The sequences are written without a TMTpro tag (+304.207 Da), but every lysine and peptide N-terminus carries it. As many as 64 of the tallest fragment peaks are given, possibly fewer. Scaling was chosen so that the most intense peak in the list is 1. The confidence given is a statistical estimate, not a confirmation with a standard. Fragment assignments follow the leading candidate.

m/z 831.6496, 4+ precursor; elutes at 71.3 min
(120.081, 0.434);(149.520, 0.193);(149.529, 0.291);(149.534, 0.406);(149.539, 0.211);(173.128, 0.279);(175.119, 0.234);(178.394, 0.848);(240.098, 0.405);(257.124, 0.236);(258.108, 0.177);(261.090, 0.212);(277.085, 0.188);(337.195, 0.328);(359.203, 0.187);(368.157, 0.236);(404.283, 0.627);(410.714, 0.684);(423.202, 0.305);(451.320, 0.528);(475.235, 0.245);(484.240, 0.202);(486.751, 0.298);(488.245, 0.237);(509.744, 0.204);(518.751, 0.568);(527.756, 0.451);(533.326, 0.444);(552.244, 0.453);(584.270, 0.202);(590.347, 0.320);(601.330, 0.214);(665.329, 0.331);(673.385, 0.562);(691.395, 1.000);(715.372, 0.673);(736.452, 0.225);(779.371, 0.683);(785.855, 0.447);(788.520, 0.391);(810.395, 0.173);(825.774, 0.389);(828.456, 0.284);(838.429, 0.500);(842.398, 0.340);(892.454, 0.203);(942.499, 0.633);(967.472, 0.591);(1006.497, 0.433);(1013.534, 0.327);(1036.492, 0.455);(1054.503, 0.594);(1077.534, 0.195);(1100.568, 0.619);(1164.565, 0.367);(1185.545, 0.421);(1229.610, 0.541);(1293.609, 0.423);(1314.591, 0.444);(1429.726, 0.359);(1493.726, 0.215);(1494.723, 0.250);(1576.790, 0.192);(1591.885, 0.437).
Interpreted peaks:
- 175.12: y1 +R
- 423.20: y3 +TM[Oxidation]
- 552.24: y4 +E
- 665.33: y5 +L
- 779.37: y6 +N
- 892.45: y7 +L
- 1006.50: y8 +N
- 1077.53: y9 +A
- 1164.57: y10 +S
- 1293.61: y11 +E
- 1493.73: y13 +SI
- 404.28: b1 +V
- 533.33: b2 +E
- 590.35: b3 +G
- 691.40: b4 +T
- 838.43: b5 +M[Oxidation]
- 967.47: b6 +E
- 1054.50: b7 +S
- 1185.55: b8 +M
- 1314.59: b9 +E
- 359.20: y3-CH4SO
- 488.25: y4-CH4SO
- 601.33: y5-CH4SO
- 715.37: y6-CH4SO
- 828.46: y7-CH4SO
- 942.50: y8-CH4SO
- 1013.53: y9-CH4SO
- 1100.57: y10-CH4SO
- 1229.61: y11-CH4SO
- 1429.73: y13-CH4SO
- 1576.79: y14-CH4SO
- 673.39: b4-H2O
- 1036.49: b7-H2O
- 240.10: internal EQ-H2O
- 257.12: internal QQ
- 258.11: internal EQ
- 261.09: internal ME
- 277.09: internal M[Oxidation]E
- 120.08: imm(F)
- 1494.72: y13 13C
Leading candidate: VEGTM[Oxidation]ESMEQQLFSIESANLNLETM[Oxidation]R - 99%
Mods: oxidation on M5 and oxidation on M25
Formula: C132[13C]7H228N34[15N]2O51S3
Error: +0.0 ppm
Intensity explained: 65%
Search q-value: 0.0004
Protein match: Vacuolar-sorting protein SNF7 (SNF7, P39929)
Residues the ladder does not order: Q10-F13, S14-I15, T24-M25

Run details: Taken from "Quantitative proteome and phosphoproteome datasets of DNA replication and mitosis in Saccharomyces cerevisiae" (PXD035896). Organism: Saccharomyces cerevisiae. Sample details: strain: W303; material: cells; genotype: wild type; medium: YEPD (yeast extract, peptone, glucose); method: TMT isobaric labelling. Peptides were generated by digestion with trypsin. These are HCD spectra.